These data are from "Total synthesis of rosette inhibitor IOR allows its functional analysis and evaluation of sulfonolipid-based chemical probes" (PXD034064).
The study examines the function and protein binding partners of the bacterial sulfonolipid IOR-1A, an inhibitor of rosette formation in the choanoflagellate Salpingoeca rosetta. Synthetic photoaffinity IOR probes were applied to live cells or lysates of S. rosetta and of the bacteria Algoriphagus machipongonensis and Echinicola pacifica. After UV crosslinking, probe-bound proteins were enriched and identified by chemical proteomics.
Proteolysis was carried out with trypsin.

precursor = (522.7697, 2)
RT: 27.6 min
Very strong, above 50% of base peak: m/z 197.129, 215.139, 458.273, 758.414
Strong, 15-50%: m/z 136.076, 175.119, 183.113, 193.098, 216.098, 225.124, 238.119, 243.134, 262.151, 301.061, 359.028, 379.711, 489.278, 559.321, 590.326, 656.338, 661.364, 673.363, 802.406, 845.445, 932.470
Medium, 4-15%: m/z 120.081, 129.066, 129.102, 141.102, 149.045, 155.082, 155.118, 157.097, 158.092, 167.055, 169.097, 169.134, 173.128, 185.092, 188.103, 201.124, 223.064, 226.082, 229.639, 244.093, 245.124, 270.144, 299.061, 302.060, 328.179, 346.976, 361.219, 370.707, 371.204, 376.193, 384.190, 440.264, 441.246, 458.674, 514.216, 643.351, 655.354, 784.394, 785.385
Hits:
* ELENTPVSR | confident, 99%
Mods: none
Chemical formula: C43H73N13O17
Calculated mass: 1043.5247 Da
Share of listed intensity explained: 53%
Backbone bonds with an ion: 7 of 8
Peak labels: y1-17 at 158.092, internal PV-28 at 169.134, y1 at 175.119, internal NT-28 at 188.103, internal PV at 197.129, a2 at 215.139, internal NT at 216.098, b2-18 at 225.124, internal EN-18 at 226.082, y4^2 at 229.639, b2 at 243.134, internal EN at 244.093, y2-17 at 245.124, y2 at 262.151, y6-18^2 at 328.179, y3 at 361.219, y4-18 at 440.264, y4-17 at 441.246, y4 at 458.273, y5 at 559.321, y6-18 at 655.354, y6-17 at 656.338, y6 at 673.363, y7-18 at 784.394, y7-17 at 785.385, y7 at 802.406
Probably mixed in: LSSPATLNSR, 2+, precursor 523.29. Ions: b2 at 201.124, y3 at 376.193, y4 at 489.278, y5 at 590.326, y6 at 661.364, y7 at 758.414, y8 at 845.445